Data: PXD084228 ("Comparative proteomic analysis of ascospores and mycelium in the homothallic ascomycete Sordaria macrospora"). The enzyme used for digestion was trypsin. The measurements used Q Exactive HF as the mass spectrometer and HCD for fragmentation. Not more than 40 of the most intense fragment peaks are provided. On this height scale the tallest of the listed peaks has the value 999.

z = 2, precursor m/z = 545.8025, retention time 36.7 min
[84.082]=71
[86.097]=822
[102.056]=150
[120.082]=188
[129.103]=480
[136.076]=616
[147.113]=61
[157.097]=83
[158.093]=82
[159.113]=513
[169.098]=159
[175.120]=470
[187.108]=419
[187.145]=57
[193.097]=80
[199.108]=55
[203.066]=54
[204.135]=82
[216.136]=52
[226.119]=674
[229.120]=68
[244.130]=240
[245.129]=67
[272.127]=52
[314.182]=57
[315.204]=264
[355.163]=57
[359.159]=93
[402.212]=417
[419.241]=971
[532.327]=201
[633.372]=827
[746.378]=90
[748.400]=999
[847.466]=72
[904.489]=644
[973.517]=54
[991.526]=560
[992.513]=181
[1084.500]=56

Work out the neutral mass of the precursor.
Computed: 1089.590 Da. Method: (m/z − 1.00728) × 2.

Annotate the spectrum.
175.12 y1, 419.24 y3, 532.33 y4, 633.37 y5, 748.40 y6, 847.47 y7, 904.49 y8, 991.53 y9, 187.11 b2, 244.13 b3, 158.09 y1-NH3, 402.21 y3-NH3, 973.52 y9-H2O, 169.10 b2-H2O, 226.12 b3-H2O, 159.11 a2, 216.14 a3, 129.10 internal-GV-CO, 157.10 internal-GV, 245.13 internal-PF, 272.13 internal-GVD, 359.16 internal-SGVD, 86.10 imm. L/I, 120.08 imm. F

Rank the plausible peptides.
VSGVDTIPFR
Estimated probability: 99%